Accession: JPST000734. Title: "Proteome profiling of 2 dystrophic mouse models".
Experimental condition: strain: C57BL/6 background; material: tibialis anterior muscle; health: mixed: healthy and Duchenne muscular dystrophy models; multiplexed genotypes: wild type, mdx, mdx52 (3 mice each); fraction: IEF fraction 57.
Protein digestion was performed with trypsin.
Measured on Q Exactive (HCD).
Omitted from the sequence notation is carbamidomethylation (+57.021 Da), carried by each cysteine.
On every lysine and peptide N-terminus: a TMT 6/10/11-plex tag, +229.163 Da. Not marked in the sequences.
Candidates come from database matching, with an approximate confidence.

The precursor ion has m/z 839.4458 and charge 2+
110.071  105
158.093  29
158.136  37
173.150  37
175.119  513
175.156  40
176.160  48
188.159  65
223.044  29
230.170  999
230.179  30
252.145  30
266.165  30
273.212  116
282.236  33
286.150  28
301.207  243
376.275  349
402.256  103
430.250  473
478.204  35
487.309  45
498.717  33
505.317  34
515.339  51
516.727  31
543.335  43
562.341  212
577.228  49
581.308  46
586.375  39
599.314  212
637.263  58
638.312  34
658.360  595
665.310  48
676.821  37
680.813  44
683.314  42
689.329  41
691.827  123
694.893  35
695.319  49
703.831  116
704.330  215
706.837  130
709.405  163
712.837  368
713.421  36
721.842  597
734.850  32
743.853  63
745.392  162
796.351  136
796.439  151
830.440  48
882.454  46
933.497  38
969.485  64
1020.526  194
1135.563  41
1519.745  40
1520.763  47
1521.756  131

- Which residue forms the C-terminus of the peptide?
  Residue: lysine (K).

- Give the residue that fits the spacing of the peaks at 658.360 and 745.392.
  gap=87.032; residue=serine (S); residue mass=87.032

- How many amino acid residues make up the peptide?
  It has 11 residues.

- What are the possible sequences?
  1) AEIDSHSFGEK | 99%

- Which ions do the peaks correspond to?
  H immonium (110.071) | intact tag (230.170) | a1 (273.212) | b1 (301.207) | y1 (376.275) | a2 (402.256) | b2 (430.250) | y2-18 (487.309) | y2 (505.317) | a3 (515.339) | b3 (543.335) | y3 (562.341) | b4 (658.360) | y4 (709.405) | b5 (745.392) | y5 (796.439) | p-18^2+ (830.440) | b6 (882.454) | y6 (933.497) | b7 (969.485) | y7 (1020.526) | y8 (1135.563)

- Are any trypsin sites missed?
  No, none.

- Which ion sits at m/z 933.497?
  The ion y6 gives the peak at m/z 933.497; it corresponds to the last 6 residues (HSFGEK), charge 1+.

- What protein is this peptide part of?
  BCL2/adenovirus E1B 19 kDa protein-interacting protein 3 (Bnip3, O55003), residues 73 to 83.